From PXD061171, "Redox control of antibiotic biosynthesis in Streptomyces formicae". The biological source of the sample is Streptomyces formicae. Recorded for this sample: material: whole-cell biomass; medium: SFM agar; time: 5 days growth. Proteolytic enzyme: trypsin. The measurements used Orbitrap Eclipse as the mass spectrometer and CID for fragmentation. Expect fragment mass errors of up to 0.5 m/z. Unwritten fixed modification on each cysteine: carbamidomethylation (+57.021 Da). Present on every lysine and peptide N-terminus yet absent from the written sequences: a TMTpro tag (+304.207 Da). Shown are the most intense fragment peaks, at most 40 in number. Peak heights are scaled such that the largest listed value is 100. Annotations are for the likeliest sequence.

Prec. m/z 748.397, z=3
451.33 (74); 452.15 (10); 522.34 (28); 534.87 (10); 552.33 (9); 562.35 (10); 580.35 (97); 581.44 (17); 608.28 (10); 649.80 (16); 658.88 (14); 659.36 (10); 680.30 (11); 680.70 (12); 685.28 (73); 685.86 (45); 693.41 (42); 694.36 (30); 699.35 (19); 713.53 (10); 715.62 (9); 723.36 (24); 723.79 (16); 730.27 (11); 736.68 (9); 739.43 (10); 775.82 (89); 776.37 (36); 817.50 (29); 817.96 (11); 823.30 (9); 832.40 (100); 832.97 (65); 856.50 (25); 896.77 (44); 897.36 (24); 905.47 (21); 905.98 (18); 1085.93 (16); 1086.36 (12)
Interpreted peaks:
- 451.33: y1
- 452.15: y1 isotope
- 534.87: b7 2+
- 562.35: y2-H2O
- 580.35: y2
- 581.44: y2 isotope
- 608.28: b8 2+
- 649.80: b9-H2O 2+
- 658.88: b9 2+
- 685.28: b10-H2O 2+
- 693.41: y3
- 775.82: b11 2+
- 832.40: b12 2+
- 856.50: y4
- 896.77: b13 2+
Sequences that fit: {"DDVEASFFTAYLEK": "good"}
PTMs: only the fixed ones; Molecular formula: C91[13C]14H157N17[15N]4O32; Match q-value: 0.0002; Neutral mass: 2242.169 Da; Order not fixed by the main ion series: D1-F7